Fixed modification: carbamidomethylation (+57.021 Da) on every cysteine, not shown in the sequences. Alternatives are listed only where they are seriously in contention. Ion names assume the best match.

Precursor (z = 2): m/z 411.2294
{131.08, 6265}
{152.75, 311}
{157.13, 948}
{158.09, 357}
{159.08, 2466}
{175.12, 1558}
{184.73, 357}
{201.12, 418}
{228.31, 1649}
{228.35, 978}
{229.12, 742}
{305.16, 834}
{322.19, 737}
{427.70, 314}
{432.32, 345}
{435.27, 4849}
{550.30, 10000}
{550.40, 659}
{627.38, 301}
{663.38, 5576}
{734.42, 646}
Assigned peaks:
| m/z | ion |
|---|---|
| 175.12 | y1 |
| 322.19 | y2 |
| 435.27 | y3 |
| 550.30 | y4 |
| 663.38 | y5 |
| 734.42 | y6 |
| 159.08 | b2 |
| 158.09 | y1-17 |
| 305.16 | y2-17 |
| 131.08 | a2 |
| 201.12 | internal ID-28 |
| 229.12 | internal ID |
Assignment: SAIDIFR (99%)
Precursor mass error: -0.1 ppm; Intensity explained: 85%; Bonds covered: 6 of 6; Observed mass: 820.444 Da

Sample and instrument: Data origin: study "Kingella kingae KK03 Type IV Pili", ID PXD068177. This one is from Kingella kingae PYKK081. Experimental condition: strain: KK03; genotype: wild type; material: purified type IV pili; medium: chocolate agar. The proteins underwent trypsin digestion. The mass spectrometer used for acquisition was Orbitrap Exploris 480.